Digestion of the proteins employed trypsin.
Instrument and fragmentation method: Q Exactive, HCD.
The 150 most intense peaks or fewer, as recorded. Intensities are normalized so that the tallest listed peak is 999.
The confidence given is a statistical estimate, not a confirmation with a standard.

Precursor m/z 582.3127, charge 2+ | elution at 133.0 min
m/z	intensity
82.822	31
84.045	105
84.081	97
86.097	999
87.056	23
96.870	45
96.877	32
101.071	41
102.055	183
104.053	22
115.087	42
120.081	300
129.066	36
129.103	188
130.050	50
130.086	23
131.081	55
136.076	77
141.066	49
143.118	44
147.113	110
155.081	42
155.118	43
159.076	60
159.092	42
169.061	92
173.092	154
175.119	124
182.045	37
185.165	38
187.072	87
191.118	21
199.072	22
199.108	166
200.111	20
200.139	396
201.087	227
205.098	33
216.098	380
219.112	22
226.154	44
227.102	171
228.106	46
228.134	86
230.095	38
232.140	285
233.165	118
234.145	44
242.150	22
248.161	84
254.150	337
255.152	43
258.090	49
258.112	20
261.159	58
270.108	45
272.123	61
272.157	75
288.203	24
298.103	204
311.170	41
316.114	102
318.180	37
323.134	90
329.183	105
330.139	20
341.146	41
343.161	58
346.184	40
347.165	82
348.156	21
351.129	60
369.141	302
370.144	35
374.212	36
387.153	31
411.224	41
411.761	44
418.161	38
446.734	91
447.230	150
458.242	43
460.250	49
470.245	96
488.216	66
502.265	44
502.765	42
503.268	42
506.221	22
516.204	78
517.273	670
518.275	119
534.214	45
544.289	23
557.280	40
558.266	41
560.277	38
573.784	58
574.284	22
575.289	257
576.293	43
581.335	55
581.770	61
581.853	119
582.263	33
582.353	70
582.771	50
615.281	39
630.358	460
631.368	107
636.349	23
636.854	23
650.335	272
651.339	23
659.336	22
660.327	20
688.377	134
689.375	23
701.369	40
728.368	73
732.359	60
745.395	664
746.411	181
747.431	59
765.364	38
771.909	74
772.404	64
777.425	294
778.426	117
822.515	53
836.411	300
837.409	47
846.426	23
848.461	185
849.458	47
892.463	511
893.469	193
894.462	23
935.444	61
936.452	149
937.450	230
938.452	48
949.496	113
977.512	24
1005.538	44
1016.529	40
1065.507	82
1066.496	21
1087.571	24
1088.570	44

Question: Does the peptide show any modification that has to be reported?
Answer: Modifications to report: none.

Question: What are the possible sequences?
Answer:
* GTIFGLQTNGR, probability 99%

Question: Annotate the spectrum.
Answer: 84.045 (immonium Q-NH3) | 86.097 (immonium L/I) | 87.056 (immonium N) | 101.071 (immonium Q) | 120.081 (immonium F) | 131.081 (a(2)) | 141.066 (b(2)-H2O) | 159.076 (b(2)) | 175.119 (y(1)) | 232.140 (y(2)) | 254.150 (b(3)-H2O) | 255.152 (b(3)-H2O isotope) | 272.157 (b(3)) | 318.180 (int. IFG) | 346.184 (y(3)) | 446.734 (y(8)++) | 447.230 (y(4)) | 458.242 (b(5)-H2O) | 557.280 (y(5)-H2O) | 558.266 (y(5)-NH3) | 575.289 (y(5)) | 576.293 (y(5) isotope) | 688.377 (y(6)) | 689.375 (y(6) isotope) | 728.368 (y(7)-NH3) | 745.395 (y(7)) | 892.463 (y(8)) | 893.469 (y(8) isotope) | 1005.538 (y(9))
Probably co-isolated: EGEAFIGLDGR/2 at m/z 582.29, with 187.072 (b(2)) | 316.114 (b(3)) | 347.165 (y(3)) | 387.153 (b(4)) | 460.250 (y(4)) | 517.273 (y(5)) | 630.358 (y(6)) | 777.425 (y(7)) | 848.461 (y(8))